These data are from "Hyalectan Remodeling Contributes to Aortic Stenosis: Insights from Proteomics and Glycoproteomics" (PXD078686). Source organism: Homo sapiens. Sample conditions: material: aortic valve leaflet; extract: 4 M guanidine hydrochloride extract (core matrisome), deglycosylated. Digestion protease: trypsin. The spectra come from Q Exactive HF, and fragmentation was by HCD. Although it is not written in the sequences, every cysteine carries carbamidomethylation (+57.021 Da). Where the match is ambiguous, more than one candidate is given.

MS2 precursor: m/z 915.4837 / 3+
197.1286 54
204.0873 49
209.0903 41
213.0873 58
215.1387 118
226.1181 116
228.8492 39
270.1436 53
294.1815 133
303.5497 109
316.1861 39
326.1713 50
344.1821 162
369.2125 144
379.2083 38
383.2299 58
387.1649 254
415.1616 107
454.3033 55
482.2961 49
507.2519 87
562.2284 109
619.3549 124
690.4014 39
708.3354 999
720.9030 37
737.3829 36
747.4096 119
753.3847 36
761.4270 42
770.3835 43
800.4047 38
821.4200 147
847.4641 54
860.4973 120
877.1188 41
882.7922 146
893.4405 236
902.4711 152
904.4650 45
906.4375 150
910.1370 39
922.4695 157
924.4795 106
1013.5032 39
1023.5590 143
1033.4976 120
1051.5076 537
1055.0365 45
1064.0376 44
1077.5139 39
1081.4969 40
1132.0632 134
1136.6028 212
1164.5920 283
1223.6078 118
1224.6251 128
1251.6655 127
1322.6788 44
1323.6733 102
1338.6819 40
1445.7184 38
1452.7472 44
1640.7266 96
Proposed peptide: VPTAIHQLYLDSNKIETIPN[Ammonia-loss]GYFK
Certainty: 0.70
Alternatives: none close
Precursor neutral mass: 2743.429 Da
Peak identities: 294.1815 y2 | 708.3354 y6 | 821.4200 y7 | 922.4695 y8 | 1051.5076 y9 | 1164.5920 y10 | 1132.0632 y19^2 | 197.1286 b2 | 369.2125 b4 | 482.2961 b5 | 619.3549 b6 | 747.4096 b7 | 860.4973 b8 | 1023.5590 b9 | 1251.6655 b11 | 1452.7472 b13 | 847.4641 b15^2 | 904.4650 y8-H2O | 1033.4976 y9-H2O | 1055.0365 y18-NH3^2 | 454.3033 a5 | 215.1387 int(TI) | 270.1436 int(PTA) | 326.1713 int(IET-H2O) | 344.1821 int(IET) | 379.2083 int(IHQ) | 383.2299 int(PTAI) | 415.1616 int(PN[Ammonia-loss]GY) | 562.2284 int(PN[Ammonia-loss]GYF)